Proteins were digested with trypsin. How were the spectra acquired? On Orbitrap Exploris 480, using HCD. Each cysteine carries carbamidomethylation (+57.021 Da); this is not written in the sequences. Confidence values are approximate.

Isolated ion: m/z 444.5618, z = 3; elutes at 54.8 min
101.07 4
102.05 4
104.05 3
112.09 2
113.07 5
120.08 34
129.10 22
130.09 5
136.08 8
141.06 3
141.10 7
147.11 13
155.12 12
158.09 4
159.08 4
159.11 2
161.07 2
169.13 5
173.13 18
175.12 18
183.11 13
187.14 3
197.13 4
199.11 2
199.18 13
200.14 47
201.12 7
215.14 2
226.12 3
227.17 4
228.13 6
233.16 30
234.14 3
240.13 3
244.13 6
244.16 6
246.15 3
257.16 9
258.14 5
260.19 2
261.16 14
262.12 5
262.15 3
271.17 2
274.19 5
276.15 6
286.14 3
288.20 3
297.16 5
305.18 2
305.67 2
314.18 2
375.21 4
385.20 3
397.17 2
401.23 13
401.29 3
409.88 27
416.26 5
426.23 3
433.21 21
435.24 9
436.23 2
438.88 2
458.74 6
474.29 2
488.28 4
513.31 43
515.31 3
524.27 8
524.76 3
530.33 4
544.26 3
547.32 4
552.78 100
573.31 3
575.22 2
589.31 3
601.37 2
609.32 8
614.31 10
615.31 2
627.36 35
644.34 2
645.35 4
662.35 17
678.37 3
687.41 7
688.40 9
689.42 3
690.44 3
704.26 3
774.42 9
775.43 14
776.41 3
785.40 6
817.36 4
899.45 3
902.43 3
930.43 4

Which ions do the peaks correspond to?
[(552.78, "y9^2+"), (200.14, "a2"), (175.12, "y1"), (401.23, "y6^2+"), (257.16, "a3"), (609.32, "y10^2+"), (524.27, "y8^2+"), (228.13, "b2"), (458.74, "y7^2+"), (645.35, "y5"), (158.09, "y1-NH3"), (530.33, "y4"), (102.05, "Imm-E"), (104.05, "Imm-M"), (899.45, "y7-NH3"), (544.26, "y9-NH3^2+"), (401.29, "y3"), (288.20, "y2"), (112.09, "Imm-R-NH3"), (271.17, "y2-NH3"), (438.88, "p-NH3^3+"), (314.18, "y5-H2O^2+")]

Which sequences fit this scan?
NIGMDRDELLR, 0.99
Probable second peptide in the scan: LFNPGIAR, 2+, precursor 444.26. Ions: y2 246.15, b2 261.16, y4 416.26, y5 513.31, y6 627.36, y7 774.42